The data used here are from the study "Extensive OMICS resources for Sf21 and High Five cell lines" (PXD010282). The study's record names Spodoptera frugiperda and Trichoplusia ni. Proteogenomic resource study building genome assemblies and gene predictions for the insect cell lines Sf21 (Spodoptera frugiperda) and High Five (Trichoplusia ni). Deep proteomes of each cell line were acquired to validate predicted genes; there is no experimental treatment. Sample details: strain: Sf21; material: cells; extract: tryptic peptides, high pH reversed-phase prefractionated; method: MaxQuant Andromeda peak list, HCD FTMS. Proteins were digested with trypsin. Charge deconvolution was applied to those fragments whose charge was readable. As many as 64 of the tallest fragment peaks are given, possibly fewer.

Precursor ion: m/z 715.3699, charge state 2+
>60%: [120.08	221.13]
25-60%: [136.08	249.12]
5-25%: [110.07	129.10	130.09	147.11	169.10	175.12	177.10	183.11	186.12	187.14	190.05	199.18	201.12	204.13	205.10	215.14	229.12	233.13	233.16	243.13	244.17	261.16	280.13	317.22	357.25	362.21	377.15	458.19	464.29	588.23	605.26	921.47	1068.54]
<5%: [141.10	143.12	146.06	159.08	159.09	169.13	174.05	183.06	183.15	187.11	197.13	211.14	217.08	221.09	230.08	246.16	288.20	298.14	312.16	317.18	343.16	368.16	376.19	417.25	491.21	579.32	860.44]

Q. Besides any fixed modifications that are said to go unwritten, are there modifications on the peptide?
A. The answer is no.

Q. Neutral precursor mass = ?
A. Evaluating 2 × (m/z − 1.00728) gives 1428.725 Da.

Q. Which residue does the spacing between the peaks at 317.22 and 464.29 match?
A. The interval measures 147.07 and matches phenylalanine (F), residue mass 147.07.

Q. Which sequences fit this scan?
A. TFIFNDLDFIGK
Certainty: 99%
Also possible: nothing close

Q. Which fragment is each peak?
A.
ion	m/z
imm. F	120.08
y1-H2O+	129.10
y1-NH3+	130.09
y1+	147.11
y2-H2O+	186.12
y2-NH3+	187.11
int. DL-CO	201.12
y2+	204.13
a2+	221.13
int. DL	229.12
int. ND	230.08
int. FI-CO	233.16
b2+	249.12
int. FI	261.16
y3+	317.22
b3+	362.21
int. LDF	376.19
int. FND	377.15
int. NDLD	458.19
y4+	464.29
int. DLDF	491.21
y5+	579.32
y8+	921.47
y9+	1068.54

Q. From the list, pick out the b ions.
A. b2 and b3.

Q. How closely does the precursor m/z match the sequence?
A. Using the theoretical m/z of 715.3717, one obtains an error of -2.6 ppm.

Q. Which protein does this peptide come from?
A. Tryptophan--tRNA ligase, cytoplasmic (LOC118275475, A0A9R0EPW0, Spodoptera frugiperda), residues 165 to 176; it is shared, with other genes numbering 1.